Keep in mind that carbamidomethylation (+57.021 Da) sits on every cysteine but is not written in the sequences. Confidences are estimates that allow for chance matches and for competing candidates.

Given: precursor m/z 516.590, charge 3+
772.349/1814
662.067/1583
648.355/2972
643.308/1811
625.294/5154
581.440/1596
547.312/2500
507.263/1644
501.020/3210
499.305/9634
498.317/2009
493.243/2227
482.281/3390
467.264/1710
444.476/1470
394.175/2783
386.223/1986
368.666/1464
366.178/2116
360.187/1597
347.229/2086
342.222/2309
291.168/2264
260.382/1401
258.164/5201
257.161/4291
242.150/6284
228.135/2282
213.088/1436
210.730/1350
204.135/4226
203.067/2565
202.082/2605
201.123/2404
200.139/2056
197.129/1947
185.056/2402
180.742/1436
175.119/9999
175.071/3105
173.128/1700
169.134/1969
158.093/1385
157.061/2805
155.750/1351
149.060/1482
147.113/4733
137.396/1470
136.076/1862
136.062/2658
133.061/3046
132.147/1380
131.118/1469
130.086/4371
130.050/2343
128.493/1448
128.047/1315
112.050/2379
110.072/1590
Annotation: 625.294 -> b5-H2O | 147.113 -> y1 | 130.086 -> y1-NH3 | 648.355 -> y6 | 547.312 -> y5 | 347.229 -> y3 | 772.349 -> b6 | 643.308 -> b5
Proposed peptide: ELRDEEQTAESIK (fairly high, 95%)
Formula: C63H106N18O27 | Theoretical neutral mass: 1546.7475 Da | Intensity explained: 16% | Backbone bonds with an ion: 6 of 12 | Protein match: DNA replication licensing factor MCM6 (MCM6, Q14566) | Taxon: Homo sapiens

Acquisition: The analysed material came from Homo sapiens. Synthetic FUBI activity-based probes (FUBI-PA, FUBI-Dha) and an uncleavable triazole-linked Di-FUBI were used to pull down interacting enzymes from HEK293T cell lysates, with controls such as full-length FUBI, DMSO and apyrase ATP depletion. The sample: strain: HEK293T; material: cell lysate pulldown; extract: neutravidin affinity pulldown. Peptides were produced with trypsin as the protease. The data come from Orbitrap Exploris 480. These are deconvoluted peaks, so an ion of higher charge, the precursor included, can appear at its 1+ m/z.